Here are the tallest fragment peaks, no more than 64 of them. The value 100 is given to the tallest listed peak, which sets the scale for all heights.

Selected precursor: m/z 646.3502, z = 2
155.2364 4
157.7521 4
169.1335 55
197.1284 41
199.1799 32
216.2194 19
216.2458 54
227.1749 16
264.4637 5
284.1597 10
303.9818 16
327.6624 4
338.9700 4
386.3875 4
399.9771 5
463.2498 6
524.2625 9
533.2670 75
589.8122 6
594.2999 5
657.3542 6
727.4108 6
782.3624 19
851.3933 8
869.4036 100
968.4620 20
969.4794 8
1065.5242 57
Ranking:
1. ILPVSSTMSQTK (near certain, 99%)
Modified residues: none | Share of listed intensity explained: 77% | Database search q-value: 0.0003 | Precursor neutral mass: 1290.686 Da
Peak identities:
  463.2498 y4
  594.2999 y5
  782.3624 y7
  869.4036 y8
  968.4620 y9
  1065.5242 y10
  533.2670 y10++
  589.8122 y11++
  227.1749 b2
  851.3933 y8-H2O
  524.2625 y10-H2O++
  199.1799 a2
  169.1335 int. PV-CO
  197.1284 int. PV
  284.1597 int. PVS

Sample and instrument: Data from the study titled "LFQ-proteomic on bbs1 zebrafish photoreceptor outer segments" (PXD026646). Material from Danio rerio was analysed. Sample conditions: material: photoreceptor outer segments (retina); genotype: wild type sibling; time: adult, 5 months; extract: sucrose gradient enriched outer segments. Protease used: trypsin. Spectra were recorded on Q Exactive HF using HCD fragmentation.